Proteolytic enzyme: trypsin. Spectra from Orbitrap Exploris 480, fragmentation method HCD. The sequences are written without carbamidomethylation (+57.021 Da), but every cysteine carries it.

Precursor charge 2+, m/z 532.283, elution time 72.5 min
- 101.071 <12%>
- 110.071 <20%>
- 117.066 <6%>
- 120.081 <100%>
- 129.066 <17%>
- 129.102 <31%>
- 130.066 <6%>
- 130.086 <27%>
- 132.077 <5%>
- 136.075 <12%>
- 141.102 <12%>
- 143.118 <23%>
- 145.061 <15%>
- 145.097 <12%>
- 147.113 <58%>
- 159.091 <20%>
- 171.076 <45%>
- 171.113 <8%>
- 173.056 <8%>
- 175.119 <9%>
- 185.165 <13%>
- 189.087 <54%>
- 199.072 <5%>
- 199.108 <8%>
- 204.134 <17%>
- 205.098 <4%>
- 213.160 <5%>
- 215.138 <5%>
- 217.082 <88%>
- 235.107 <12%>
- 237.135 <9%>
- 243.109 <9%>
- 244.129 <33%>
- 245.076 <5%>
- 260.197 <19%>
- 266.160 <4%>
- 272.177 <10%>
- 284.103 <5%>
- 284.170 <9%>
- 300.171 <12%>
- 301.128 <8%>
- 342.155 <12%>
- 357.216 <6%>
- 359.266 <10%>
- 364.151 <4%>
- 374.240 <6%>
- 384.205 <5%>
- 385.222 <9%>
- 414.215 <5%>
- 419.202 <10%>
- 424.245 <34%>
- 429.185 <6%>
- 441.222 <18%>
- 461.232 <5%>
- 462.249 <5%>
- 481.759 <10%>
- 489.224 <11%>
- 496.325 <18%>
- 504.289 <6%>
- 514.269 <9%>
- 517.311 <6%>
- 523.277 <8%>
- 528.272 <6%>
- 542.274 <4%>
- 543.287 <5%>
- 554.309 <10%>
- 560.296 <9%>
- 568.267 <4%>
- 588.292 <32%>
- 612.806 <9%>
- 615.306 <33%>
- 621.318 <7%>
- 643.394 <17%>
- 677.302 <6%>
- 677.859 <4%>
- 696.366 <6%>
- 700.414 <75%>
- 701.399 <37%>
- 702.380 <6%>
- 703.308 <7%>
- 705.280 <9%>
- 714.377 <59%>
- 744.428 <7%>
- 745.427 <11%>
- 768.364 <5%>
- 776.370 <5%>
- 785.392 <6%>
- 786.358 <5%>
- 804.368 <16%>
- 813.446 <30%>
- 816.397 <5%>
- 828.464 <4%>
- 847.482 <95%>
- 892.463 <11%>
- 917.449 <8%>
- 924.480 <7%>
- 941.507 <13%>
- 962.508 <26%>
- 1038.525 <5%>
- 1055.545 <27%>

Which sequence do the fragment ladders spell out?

The precursor has m/z 532.283 and charge 2+, which gives a neutral mass of 1062.551 Da.

From a start of water plus a proton (19.018), the y ions read from the C-terminal end:
y1 147.113: +128.095 = K
y2 260.197: +113.084 = L/I
y3 359.266: +99.069 = V
y4 496.325: +137.059 = H
y5 643.394: +147.069 = F
y6 700.414: +57.020 = G
y7 847.482: +147.068 = F
y8 962.508: +115.026 = D
The whole peptide (MH+) lies 101.05 above the last y ion, matching T

Beginning at a proton (1.007), read the b ions from the N-terminus:
b2 217.082: +216.075 = maybe D + T, or E + S; order not shown
b3 364.151: +147.069 = F
b? 804.368: +440.217 = a gap of unknown composition
b? 917.449: +113.081 = L/I
Difference between MH+ less water and the last b ion: 128.10 = K

The peptide matched here is TDFGFHVIK; its mass is calculated as 1062.550 Da. The masses do not tell L from I, so that choice is not read from the ladders.

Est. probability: 0.99
Annotation:
  120.081 F immonium
  847.482 y7
  217.082 b2
  700.414 y6
  147.113 y1
  189.087 a2
  424.245 y7(2+)
  129.102 y1-18
  130.086 y1-17
  962.508 y8
  110.071 H immonium
  260.197 y2
  441.222 internal GFHV
  496.325 y4
  643.394 y5
  804.368 b7
  185.165 internal VI-28
  342.155 internal GFH
  489.224 internal FGFH
  359.266 y3
  481.759 y8(2+)
  237.135 internal HV
  917.449 b8
  523.277 p-18(2+)
  213.160 internal VI
  786.358 b7-18
  384.205 internal FHV
  199.072 b2-18
  776.370 a7
  364.151 b3
  205.098 internal FG
Likely co-fragmented peptide: SGVLWNQVVTETHK/3 at m/z 533.28, with b2 145.061, b3 244.129, y2 284.170, b4 357.216, y3 385.222, y5 615.306, y6 714.377, b7 785.392, y7 813.446, y8 941.507, y9 1055.545